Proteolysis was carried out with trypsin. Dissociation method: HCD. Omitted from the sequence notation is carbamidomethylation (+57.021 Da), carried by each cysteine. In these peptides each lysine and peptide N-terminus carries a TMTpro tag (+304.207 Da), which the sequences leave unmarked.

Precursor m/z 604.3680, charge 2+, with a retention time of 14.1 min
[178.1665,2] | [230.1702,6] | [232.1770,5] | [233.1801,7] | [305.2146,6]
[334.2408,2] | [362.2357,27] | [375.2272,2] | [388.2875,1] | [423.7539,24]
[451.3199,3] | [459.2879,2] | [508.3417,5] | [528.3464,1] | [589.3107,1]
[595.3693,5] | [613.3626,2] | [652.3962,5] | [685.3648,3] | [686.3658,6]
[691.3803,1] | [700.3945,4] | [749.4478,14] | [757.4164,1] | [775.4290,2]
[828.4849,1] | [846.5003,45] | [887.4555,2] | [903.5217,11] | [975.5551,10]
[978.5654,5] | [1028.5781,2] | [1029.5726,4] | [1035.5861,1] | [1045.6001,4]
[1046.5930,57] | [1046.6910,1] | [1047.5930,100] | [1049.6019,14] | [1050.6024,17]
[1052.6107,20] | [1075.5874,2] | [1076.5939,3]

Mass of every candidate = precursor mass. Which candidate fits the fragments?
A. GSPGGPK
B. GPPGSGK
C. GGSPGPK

Option: B; peptide: GPPGSGK.

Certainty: secure
Peak assignments:
305.2146  whole tag
334.2408  a(1)
362.2357  b(1)
375.2272  y(5)(2+)
423.7539  y(6)(2+)
451.3199  y(1)
459.2879  b(2)
508.3417  y(2)
528.3464  a(3)
595.3693  y(3)
613.3626  b(4)
652.3962  y(4)
700.3945  b(5)
749.4478  y(5)
757.4164  b(6)
828.4849  y(6)-18
846.5003  y(6)